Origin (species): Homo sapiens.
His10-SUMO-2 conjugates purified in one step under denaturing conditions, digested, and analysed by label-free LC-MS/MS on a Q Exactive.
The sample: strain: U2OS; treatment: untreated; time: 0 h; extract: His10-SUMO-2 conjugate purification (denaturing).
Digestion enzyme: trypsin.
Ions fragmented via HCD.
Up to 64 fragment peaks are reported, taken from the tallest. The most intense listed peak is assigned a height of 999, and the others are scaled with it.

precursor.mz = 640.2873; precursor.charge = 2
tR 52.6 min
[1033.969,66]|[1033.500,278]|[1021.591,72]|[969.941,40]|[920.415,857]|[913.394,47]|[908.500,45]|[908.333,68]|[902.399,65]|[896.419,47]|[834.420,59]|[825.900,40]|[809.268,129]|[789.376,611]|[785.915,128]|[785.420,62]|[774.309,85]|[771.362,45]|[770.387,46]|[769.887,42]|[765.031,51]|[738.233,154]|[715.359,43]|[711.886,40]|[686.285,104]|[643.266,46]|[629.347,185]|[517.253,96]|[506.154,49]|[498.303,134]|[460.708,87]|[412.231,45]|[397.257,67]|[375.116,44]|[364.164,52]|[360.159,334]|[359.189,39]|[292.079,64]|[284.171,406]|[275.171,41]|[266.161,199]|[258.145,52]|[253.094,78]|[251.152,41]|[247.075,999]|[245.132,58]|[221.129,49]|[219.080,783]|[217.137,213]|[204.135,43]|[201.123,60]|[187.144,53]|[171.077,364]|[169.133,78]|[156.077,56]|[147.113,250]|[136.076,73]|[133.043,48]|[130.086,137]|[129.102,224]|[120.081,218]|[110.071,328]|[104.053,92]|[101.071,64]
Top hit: DMIMC[+57.0215]MTIHK [99%]
Modifications: carbamidomethylation on C5
Formula: C52H90N14O15S4
Precursor error: +0.6 ppm
Intensity explained: 70%
Source protein: Zinc finger protein 106 (ZNF106, Q9H2Y7)
Residues: 1781-1790
Taxon: Homo sapiens
Precursor neutral mass: 1278.560 Da
Fragment assignments: {"y1": 147.11, "y2": 284.17, "y3": 397.26, "y4": 498.30, "y5": 629.35, "y6": 789.38, "y7": 920.42, "y7^2": 460.71, "y8": 1033.50, "y8^2": 517.25, "b2": 247.08, "b3": 360.16, "y1-H2O": 129.10, "y1-NH3": 130.09, "y2-H2O": 266.16, "y6-H2O": 771.36, "y7-H2O": 902.40, "a2": 219.08, "internal-MI-CO": 217.14, "internal-MI": 245.13, "internal-IH": 251.15, "internal-MC[+57.0215]": 292.08, "immonium M": 104.05, "immonium H": 110.07, "immonium C(cam)": 133.04}